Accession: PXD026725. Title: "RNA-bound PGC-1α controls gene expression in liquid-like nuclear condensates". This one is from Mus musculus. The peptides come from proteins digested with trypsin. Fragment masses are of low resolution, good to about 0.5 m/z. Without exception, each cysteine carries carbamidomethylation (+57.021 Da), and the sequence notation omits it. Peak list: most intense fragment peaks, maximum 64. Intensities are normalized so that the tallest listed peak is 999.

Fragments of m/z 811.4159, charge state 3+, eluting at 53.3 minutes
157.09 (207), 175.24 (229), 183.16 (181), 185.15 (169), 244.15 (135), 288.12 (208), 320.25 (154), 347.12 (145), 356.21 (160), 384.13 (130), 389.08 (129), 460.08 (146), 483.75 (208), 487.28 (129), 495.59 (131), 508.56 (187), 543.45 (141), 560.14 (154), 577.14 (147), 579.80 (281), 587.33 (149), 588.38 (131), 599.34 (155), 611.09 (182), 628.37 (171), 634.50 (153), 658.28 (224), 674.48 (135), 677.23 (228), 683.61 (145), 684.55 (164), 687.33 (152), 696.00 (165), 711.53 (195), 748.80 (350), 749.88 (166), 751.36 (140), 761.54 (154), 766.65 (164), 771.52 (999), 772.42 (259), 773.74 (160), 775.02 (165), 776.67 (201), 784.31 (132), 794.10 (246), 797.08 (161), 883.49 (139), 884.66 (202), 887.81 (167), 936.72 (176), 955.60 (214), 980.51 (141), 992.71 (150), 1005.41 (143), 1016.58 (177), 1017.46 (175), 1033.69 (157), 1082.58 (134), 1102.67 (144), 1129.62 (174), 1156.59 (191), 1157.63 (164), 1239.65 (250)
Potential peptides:
1) RYPATGANGQLM[Oxidation]SNALPSGLELR, 99%
Modifications: oxidation on M12
Formula: C103H170N32O34S
Theoretical neutral mass: 2431.2278 Da
Share of listed intensity explained: 30%
Bonds covered: 10 of 22
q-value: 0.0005
Source protein: Latent-transforming growth factor beta-binding protein 2 (Ltbp2, O08999)
Position in protein: 287-309
Taxon: Mus musculus
Precursor neutral mass: 2431.226 Da
Labelled peaks:
157.09 207 unassigned
175.24 229 y1
183.16 181 unassigned
185.15 169 unassigned
244.15 135 unassigned
288.12 208 y2
320.25 154 b2
347.12 145 unassigned
356.21 160 unassigned
384.13 130 unassigned
389.08 129 unassigned
460.08 146 unassigned
483.75 208 unassigned
487.28 129 unassigned
495.59 131 unassigned
508.56 187 unassigned
543.45 141 unassigned
560.14 154 unassigned
577.14 147 unassigned
579.80 281 unassigned
587.33 149 y5
588.38 131 unassigned
599.34 155 unassigned
611.09 182 unassigned
628.37 171 b6-H2O
634.50 153 unassigned
658.28 224 unassigned
674.48 135 y6
677.23 228 unassigned
683.61 145 unassigned
684.55 164 unassigned
687.33 152 unassigned
696.00 165 unassigned
711.53 195 unassigned
748.80 350 unassigned
749.88 166 unassigned
751.36 140 unassigned
761.54 154 unassigned
766.65 164 unassigned
771.52 999 y7
772.42 259 y7 iso1
773.74 160 unassigned
775.02 165 b15²⁺
776.67 201 unassigned
784.31 132 unassigned
794.10 246 unassigned
797.08 161 unassigned
883.49 139 unassigned
884.66 202 y8
887.81 167 unassigned
936.72 176 unassigned
955.60 214 y9
980.51 141 unassigned
992.71 150 unassigned
1005.41 143 unassigned
1016.58 177 b10
1017.46 175 unassigned
1033.69 157 unassigned
1082.58 134 unassigned
1102.67 144 unassigned
1129.62 174 b11 or b22²⁺
1156.59 191 y11
1157.63 164 y11 iso1
1239.65 250 unassigned